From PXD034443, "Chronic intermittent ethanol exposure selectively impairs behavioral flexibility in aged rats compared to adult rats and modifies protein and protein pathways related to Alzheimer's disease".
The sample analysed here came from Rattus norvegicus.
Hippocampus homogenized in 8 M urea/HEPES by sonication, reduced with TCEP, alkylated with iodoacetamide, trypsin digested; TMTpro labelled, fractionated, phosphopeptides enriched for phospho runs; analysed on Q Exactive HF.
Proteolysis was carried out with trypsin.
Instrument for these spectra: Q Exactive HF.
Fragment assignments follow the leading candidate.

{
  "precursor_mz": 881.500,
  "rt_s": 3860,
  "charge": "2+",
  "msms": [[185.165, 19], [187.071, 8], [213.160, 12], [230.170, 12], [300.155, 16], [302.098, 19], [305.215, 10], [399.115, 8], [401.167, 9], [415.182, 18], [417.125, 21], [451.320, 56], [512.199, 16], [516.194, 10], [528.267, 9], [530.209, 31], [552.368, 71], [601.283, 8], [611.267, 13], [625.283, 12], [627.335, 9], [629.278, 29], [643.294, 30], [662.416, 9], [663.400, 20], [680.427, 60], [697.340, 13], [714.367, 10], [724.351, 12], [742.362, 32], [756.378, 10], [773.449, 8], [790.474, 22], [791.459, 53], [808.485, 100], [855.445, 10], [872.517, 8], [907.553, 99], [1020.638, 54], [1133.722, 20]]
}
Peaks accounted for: 451.320 -> y1, 552.368 -> y2, 680.427 -> y3, 808.485 -> y4, 907.553 -> y5, 1020.638 -> y6, 1133.722 -> y7, 213.160 -> b2, 629.278 -> b6, 742.362 -> b7, 855.445 -> b8, 662.416 -> y3-H2O, 663.400 -> y3-NH3, 790.474 -> y4-H2O, 791.459 -> y4-NH3, 611.267 -> b6-H2O, 724.351 -> b7-H2O, 185.165 -> a2, 601.283 -> a6, 714.367 -> a7, 187.071 -> internal GE, 300.155 -> internal GEL, 302.098 -> internal DGE, 401.167 -> internal LDDG, 415.182 -> internal DGEL, 417.125 -> internal DDGE, 305.215 -> intact tag
Best hit: VLDDGELLVQQTK(+304.21) (0.99)
Mods: a TMTpro tag on K13
Chemical formula: C71[13C]7H133N17[15N]2O26
Theoretical neutral mass: 1760.9845 Da
Share of listed intensity explained: 82%
Cleavages seen: 8 of 12
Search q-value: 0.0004